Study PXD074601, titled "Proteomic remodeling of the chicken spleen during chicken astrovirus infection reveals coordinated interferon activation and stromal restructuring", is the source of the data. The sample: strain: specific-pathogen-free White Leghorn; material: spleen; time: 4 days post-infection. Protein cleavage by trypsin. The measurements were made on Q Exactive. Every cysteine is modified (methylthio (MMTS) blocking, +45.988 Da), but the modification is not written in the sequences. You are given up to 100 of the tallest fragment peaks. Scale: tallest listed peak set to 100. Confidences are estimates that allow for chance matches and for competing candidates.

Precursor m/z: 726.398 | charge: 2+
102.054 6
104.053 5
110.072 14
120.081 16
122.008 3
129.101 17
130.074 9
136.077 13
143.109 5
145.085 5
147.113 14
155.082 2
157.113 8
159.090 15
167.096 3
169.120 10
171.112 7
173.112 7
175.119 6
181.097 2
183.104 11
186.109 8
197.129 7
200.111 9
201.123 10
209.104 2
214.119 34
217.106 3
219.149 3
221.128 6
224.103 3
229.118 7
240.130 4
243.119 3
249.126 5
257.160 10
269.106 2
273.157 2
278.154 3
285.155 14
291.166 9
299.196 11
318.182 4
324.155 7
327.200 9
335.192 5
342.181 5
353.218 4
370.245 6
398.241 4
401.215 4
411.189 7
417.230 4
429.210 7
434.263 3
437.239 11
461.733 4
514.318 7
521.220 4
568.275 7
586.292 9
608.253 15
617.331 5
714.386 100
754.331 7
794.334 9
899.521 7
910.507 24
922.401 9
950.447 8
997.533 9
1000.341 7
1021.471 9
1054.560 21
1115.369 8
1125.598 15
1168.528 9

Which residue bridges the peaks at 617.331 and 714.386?
They sit 97.055 apart, and that matches proline (P) (residue mass 97.053).

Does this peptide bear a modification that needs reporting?
None.

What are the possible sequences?
GGVIAGSPVPPEIMK - 99%

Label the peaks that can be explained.
714.386: y6, 214.119: b3, 910.507: y8, 1054.560: y10, 129.101: y1-H2O, 1125.598: y11, 147.113: y1, 437.239: int PPEI, 327.200: b4, 997.533: y9, 324.155: int PPE, 370.245: a5, 102.054: imm. E, 617.331: y5, 104.053: imm. M, 398.241: b5, 278.154: y2
Likely co-fragmented peptide: IGIFVEDEDVSTK (2+), giving 171.112: b2, 335.192: y3, 434.263: y4, 922.401: y8, 1021.471: y9